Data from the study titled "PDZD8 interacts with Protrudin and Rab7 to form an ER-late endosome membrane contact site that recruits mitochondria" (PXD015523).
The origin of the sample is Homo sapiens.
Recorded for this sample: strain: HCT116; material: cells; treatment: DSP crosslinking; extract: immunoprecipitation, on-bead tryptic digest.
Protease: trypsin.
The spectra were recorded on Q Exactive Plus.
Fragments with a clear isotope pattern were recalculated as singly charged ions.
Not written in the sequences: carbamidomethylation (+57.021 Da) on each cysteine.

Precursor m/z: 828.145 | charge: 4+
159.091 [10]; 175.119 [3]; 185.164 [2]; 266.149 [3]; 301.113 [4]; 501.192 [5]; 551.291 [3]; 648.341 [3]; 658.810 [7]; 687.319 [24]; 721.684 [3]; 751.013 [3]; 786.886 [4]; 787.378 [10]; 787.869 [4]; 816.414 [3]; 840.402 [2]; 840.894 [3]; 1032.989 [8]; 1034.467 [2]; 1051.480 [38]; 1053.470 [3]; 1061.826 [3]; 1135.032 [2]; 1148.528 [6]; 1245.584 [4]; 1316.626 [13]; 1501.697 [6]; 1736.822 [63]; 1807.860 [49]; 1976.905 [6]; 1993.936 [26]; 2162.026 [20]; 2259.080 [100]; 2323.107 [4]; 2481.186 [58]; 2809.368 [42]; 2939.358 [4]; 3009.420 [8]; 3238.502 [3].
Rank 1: AGGDAEPRPAEPPAWAGGARPGPGVWDPNWDR, 0.90
Chemical formula: C147H209N45O44; Calculated mass: 3308.5500 Da; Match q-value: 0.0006; Protein match: Serine/threonine-protein phosphatase PGAM5, mitochondrial (PGAM5, Q96HS1); Order not fixed by the main ion series: G2-D4, A5-E6, P7-E11, G18-D27, P28-D31
What each peak is:
159.091 [10] = imm W; 175.119 [3] = y1; 185.164 [2] = none; 266.149 [3] = internal PPA; 301.113 [4] = b4; 501.192 [5] = b6; 551.291 [3] = internal PRPAE; 648.341 [3] = internal PRPAEP; 658.810 [7] = b14^2; 687.319 [24] = y5; 721.684 [3] = none; 751.013 [3] = none; 786.886 [4] = none; 787.378 [10] = b16^2; 787.869 [4] = none; 816.414 [3] = none; 840.402 [2] = y15^2; 840.894 [3] = none; 1032.989 [8] = y19^2; 1034.467 [2] = none; 1051.480 [38] = b11; 1053.470 [3] = none; 1061.826 [3] = none; 1135.032 [2] = none; 1148.528 [6] = b12; 1245.584 [4] = b13; 1316.626 [13] = b14; 1501.697 [6] = b30-18^2; 1736.822 [63] = y16; 1807.860 [49] = y17; 1976.905 [6] = y18-17; 1993.936 [26] = y18; 2162.026 [20] = y20; 2259.080 [100] = y21; 2323.107 [4] = none; 2481.186 [58] = none; 2809.368 [42] = y26; 2939.358 [4] = none; 3009.420 [8] = y28; 3238.502 [3] = y31.